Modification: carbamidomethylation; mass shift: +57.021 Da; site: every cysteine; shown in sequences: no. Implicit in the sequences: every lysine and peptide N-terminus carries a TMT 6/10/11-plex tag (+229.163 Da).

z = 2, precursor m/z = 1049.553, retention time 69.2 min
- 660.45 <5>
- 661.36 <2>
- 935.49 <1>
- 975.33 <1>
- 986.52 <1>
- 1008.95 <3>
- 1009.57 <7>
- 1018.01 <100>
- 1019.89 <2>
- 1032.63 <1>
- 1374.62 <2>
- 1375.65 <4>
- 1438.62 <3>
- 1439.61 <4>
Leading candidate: RQEYEM[+15.9949]QLDVNAK (about even, 60%)
Fragment assignments: 660.45: y4+ | 661.36: y4+ isotope | 935.49: b5+

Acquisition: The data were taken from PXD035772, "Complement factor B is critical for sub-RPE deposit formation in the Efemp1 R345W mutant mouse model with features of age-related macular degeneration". Organism(s): Mus musculus. Proteins were subjected to digestion with trypsin. Acquired on Orbitrap Fusion Lumos with CID. The fragment scans are low resolution (about ±0.5 m/z).